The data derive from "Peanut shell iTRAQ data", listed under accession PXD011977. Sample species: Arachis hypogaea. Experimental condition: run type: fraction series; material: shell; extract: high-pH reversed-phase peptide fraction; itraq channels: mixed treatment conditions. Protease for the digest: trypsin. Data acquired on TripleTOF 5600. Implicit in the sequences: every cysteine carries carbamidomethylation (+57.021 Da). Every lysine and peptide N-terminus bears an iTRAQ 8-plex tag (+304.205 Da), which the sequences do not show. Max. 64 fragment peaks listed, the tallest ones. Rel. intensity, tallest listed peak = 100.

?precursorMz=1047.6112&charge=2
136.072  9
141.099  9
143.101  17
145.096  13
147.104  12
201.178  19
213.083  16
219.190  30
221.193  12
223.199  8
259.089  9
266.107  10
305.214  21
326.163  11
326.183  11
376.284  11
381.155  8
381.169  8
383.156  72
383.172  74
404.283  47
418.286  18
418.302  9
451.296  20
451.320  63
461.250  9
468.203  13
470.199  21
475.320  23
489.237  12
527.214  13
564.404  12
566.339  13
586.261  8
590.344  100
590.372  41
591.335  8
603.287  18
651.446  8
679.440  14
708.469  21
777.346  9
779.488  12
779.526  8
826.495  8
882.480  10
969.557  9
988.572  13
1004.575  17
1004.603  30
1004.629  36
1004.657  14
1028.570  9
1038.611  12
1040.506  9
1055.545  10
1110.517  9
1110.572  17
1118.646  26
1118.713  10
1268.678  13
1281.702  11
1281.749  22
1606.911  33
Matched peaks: 590.344 -> b3 | 451.320 -> y1 | 404.283 -> b1 | 475.320 -> b2 | 305.214 -> intact tag | 679.440 -> y3 | 1268.678 -> b9 | 566.339 -> y2 | 376.284 -> a1 | 1028.570 -> y6-H2O | 826.495 -> y4
Sequence: VADPTFIGYFIDK
Reliability: 99%
Mods: only the fixed ones | Chemical formula: C86[13C]14H152N20[15N]2O26 | Matched intensity: 26% | Bonds covered: 7 of 12 | Precursor neutral mass: 2093.208 Da | Residues the ladder does not order: P4-Y9